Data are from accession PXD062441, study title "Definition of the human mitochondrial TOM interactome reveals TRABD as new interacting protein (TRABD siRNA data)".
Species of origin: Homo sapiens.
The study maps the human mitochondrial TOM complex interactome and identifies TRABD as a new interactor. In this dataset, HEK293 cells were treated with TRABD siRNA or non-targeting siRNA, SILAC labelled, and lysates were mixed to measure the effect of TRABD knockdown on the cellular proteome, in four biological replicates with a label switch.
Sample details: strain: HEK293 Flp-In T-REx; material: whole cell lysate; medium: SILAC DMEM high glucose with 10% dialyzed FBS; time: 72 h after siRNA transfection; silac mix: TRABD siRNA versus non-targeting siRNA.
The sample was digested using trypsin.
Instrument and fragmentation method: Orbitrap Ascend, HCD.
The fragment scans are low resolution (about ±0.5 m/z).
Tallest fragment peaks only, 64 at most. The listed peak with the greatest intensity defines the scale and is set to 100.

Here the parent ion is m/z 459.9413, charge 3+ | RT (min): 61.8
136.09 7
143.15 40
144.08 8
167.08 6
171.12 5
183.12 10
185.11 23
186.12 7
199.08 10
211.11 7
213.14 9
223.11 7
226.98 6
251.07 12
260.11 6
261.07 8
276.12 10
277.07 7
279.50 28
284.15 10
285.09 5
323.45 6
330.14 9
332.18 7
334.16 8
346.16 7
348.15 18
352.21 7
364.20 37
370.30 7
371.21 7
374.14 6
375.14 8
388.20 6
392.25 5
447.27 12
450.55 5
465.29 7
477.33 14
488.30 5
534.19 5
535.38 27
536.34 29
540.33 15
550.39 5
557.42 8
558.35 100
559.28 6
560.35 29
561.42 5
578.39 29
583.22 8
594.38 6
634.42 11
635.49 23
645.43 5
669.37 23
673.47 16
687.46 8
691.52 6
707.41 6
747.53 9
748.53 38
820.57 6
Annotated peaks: y1 +R(+10.01) = 185.11 | y2 +Y = 348.15 | y4 +PL = 558.35 | y5 +E = 687.46 | b3 +LIH = 364.20 | b4 +I = 477.33 | b5 +T = 578.39 | b6 +I = 691.52 | b7 +E = 820.57 | y1-H2O = 167.08 | y2-H2O = 330.14 | y4-H2O = 540.33 | y5-H2O = 669.37 | b5-H2O = 560.35 | b6-H2O = 673.47 | a2 = 199.08 | Imm-Y = 136.09 | y4 M+1 = 559.28 | b5-H2O M+1 = 561.42
Matches:
1. LIHITIEPLYR(+10.01)	99%
Chemical formula: C59[13C]6H106N12[15N]4O16
Backbone bonds with an ion: 7 of 10
Protein: THO complex subunit 2 (THOC2, Q8NI27)
Protein positions: 386-396
Observed mass: 1376.802 Da
Residues the ladder does not order: L1-H3, P8-L9